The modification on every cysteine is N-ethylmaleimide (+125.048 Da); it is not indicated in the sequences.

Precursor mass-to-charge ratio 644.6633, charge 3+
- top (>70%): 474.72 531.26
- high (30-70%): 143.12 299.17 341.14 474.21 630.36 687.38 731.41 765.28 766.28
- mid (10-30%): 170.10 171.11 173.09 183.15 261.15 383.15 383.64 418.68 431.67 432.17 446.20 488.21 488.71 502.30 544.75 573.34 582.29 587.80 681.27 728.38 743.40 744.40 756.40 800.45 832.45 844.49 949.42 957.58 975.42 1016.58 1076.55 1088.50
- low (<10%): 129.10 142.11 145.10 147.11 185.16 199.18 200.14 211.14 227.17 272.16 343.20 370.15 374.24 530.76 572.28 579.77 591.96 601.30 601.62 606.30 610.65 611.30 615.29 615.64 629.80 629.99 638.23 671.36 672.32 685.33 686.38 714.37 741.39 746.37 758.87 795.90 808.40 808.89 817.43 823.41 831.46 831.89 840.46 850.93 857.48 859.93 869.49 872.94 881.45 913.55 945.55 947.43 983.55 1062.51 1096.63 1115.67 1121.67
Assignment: AVQVEGQPIILTGAGALNK and an iron(III) ion in place of three protons (+52.911 Da), position not fixed by the fragments
Posterior probability: 90%
Interpreted peaks:
129.10  y1-H2O
143.12  a2
147.11  y1
171.11  b2
261.15  y2
272.16  int. LTG
299.17  b3
343.20  int. LTGA
374.24  y3
502.30  y5
573.34  y6
630.36  y7
731.41  y8
758.87  y15-H2O++
765.28  b7
808.40  y16-H2O++
808.89  y16-NH3++
844.49  y9
881.45  y17++
957.58  y10
975.42  b9
1088.50  b10

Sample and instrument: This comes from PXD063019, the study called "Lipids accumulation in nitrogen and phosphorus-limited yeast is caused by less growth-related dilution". The study's record names Yarrowia lipolytica and Rhodotorula toruloides. Recorded for this sample: strain: IFO0880; material: cells; method: label-free data-dependent acquisition, Orbitrap Fusion Lumos. Protein digestion was performed with trypsin. For these spectra the fragmentation method was HCD.